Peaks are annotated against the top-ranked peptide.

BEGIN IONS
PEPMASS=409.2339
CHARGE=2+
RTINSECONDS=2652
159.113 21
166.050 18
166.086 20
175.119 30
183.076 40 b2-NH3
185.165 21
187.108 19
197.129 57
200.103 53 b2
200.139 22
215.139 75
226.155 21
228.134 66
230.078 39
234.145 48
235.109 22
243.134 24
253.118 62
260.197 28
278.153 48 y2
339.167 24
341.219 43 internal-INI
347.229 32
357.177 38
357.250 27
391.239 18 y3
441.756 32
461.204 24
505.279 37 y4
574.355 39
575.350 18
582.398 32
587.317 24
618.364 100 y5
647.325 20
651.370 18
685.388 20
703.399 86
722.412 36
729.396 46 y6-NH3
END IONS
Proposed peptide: AQINIMK
P(correct): 98%
PTMs: none
Chemical formula: C35H64N10O10S
Monoisotopic mass: 816.4528 Da
Mass error: +0.6 ppm
Matched intensity: 27%
Bond coverage: 4 of 6
Source protein: Acriflavin resistance protein AcrE (acrE, O66917)
Location: 107-113
Taxon: Aquifex aeolicus
Precursor neutral mass: 816.453 Da
Stretches of unproven order: A1-Q2, M6-K7
Probably co-isolated: IENLISK (2+), giving y2 234.145, b2 243.134, y3 347.229, b3 357.177, y5 574.355, y6 703.399

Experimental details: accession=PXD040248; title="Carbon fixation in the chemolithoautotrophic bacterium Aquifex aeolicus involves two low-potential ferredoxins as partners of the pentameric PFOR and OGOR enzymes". The analysed material came from Aquifex aeolicus. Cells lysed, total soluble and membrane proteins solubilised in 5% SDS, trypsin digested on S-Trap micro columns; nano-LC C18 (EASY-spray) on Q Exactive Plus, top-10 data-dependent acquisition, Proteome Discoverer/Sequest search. Recorded for this sample: strain: VF5; material: cells; medium: SME mineral medium with thiosulfate under H2/CO2; time: late exponential phase; extract: total protein extract (5% SDS), S-Trap digestion. The digestion used trypsin. Acquired with HCD fragmentation.